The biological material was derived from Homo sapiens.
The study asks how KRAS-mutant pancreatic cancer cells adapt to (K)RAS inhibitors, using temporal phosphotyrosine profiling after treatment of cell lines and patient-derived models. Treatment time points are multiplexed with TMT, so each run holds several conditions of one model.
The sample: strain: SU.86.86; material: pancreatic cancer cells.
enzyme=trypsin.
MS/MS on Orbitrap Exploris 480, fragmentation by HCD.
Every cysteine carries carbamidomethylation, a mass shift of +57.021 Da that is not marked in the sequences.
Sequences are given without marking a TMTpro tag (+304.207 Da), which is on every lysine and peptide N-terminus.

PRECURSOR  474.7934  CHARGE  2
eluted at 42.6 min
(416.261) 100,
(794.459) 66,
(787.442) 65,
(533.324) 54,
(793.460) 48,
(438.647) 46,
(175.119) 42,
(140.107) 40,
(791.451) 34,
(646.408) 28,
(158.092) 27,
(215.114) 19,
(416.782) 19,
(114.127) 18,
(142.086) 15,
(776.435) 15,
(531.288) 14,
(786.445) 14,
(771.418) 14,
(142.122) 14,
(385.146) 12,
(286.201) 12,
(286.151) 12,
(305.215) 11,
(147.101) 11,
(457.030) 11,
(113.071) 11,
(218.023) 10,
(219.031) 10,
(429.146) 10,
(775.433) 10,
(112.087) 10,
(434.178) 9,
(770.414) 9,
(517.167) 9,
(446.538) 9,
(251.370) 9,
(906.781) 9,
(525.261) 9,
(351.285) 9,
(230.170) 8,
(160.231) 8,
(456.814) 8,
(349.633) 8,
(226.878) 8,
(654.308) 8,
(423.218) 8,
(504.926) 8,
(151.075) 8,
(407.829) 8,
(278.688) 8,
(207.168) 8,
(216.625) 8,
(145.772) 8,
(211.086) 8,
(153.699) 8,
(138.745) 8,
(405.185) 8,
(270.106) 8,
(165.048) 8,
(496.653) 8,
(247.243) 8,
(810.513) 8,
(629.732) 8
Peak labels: none made
ID: no reliable match